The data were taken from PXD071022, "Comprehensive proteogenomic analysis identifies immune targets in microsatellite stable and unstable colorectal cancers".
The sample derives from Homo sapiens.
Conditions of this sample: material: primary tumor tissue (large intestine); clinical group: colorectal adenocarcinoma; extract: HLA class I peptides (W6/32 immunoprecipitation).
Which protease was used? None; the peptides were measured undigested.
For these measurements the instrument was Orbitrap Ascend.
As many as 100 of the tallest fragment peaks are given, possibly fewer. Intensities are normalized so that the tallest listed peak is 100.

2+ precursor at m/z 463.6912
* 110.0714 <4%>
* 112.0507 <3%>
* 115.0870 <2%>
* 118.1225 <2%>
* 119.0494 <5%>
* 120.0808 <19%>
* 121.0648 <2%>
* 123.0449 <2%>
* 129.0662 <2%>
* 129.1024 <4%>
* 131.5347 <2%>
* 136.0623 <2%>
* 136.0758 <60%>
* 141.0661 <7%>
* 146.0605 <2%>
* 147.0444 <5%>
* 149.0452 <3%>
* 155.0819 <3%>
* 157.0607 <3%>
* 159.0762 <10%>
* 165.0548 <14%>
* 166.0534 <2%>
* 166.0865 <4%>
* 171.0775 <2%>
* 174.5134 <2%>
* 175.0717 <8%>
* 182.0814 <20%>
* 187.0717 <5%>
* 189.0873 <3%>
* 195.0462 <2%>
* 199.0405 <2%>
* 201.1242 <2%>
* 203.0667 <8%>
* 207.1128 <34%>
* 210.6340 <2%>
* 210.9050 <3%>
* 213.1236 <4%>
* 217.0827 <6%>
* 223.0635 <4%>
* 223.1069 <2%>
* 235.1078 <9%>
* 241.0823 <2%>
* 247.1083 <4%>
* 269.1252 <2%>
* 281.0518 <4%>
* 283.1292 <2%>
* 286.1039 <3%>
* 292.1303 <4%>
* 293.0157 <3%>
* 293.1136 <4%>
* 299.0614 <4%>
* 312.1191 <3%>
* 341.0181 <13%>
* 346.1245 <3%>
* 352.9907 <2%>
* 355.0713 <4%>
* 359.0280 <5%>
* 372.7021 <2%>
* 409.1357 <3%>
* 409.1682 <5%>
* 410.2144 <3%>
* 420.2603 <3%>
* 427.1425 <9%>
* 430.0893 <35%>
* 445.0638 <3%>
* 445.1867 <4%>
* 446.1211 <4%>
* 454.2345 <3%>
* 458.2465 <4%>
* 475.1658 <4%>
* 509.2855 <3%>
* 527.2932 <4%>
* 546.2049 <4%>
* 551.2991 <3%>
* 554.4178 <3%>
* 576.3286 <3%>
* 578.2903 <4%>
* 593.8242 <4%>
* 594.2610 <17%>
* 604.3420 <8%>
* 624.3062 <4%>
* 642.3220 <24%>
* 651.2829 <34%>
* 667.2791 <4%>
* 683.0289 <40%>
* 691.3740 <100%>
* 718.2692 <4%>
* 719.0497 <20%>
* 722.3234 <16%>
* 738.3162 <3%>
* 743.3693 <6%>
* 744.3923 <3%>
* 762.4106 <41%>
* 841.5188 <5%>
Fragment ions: y1+ +Y (182.0814), b2+ +SE (217.0827), b3+ +E (346.1245), b4+ +E (475.1658), b5+ +A (546.2049), y2-H2O+ (292.1303), y2-NH3+ (293.1136), a2+ (189.0873), imm. Y (136.0758)
Peptide candidates:
1. SEEEAAQY, 0.90
PTMs: none
Molecular formula: C38H55N9O18
Calculated monoisotopic mass: 925.3665 Da
Error: +1.4 ppm
Matched intensity: 14%
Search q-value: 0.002
Source protein: SUMO-activating enzyme subunit 1 (SAE1, Q9UBE0)
Residues whose order the peaks leave open: S1-E2, A6-Q7